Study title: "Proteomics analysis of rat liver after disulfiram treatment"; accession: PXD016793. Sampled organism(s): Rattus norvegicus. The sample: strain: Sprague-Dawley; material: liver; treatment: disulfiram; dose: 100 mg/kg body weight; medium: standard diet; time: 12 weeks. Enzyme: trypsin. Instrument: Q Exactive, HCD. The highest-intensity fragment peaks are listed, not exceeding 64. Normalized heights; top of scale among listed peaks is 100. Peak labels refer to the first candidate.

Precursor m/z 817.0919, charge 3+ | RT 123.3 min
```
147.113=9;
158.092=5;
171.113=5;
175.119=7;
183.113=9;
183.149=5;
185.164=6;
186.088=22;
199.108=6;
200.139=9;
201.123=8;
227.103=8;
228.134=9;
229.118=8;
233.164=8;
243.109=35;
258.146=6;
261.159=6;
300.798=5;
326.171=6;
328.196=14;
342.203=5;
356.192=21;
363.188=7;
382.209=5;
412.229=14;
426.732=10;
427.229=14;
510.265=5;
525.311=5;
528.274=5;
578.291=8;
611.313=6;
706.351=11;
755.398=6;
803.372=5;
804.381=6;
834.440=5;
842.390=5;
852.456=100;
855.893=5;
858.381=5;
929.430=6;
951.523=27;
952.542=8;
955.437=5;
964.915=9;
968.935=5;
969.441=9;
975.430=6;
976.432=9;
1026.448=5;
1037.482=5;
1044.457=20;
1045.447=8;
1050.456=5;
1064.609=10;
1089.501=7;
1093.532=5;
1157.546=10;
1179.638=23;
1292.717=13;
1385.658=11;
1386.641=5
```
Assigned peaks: 147.113 (y1), 158.092 (a2), 171.113 (int(GL)), 186.088 (b2), 199.108 (int(PT)), 201.123 (int(DI-CO)), 228.134 (int(GGL)), 229.118 (int(DI)), 243.109 (b3), 258.146 (y2-NH3), 328.196 (a4), 342.203 (int(DIL)), 356.192 (b4), 412.229 (y3), 426.732 (y7^2), 427.229 (b5), 510.265 (b6-H2O), 525.311 (y4), 528.274 (b6), 578.291 (int(PTEIH)), 611.313 (b7-H2O), 706.351 (int(PTEIHQ)), 755.398 (y6), 834.440 (y7-H2O), 852.456 (y7), 929.430 (b10), 951.523 (y8), 1026.448 (b11-H2O), 1044.457 (b11), 1064.609 (y9), 1157.546 (b12), 1179.638 (y10), 1292.717 (y11), 1385.658 (b14)
Suggested sequence: [Carbamidomethyl]-AGGLATTGNEDILDIVPTEIHQK
Probability correct: 0.75
Other contenders: another sequence or form (prob. 0.25)